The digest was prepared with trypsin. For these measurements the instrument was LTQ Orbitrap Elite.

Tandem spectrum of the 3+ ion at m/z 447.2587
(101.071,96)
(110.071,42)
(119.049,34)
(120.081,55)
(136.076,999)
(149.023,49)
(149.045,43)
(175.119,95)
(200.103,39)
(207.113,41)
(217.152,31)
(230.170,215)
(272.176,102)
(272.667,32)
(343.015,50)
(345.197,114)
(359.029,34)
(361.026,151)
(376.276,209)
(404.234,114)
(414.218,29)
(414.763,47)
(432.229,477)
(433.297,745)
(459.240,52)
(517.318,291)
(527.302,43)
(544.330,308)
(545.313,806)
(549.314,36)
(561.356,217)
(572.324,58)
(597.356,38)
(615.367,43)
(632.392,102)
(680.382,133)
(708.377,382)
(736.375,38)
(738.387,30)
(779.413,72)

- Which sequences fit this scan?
  * [+229.1629]-DSLYAQGK[+229.1629] (0.99)

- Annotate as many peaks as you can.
  y1 = 376.276, y2 = 433.297, y2++ = 217.152, y3 = 561.356, y4 = 632.392, b1 = 345.197, b2 = 432.229, b3 = 545.313, b4 = 708.377, b5 = 779.413, y3-NH3 = 544.330, y3-NH3++ = 272.667, y4-NH3 = 615.367, b2-H2O = 414.218, b3-H2O = 527.302, a2 = 404.234, a3 = 517.318, a4 = 680.382, int. AQ = 200.103, Imm-Q = 101.071, Imm-Y = 136.076, whole tag = 230.170

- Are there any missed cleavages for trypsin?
  None were missed.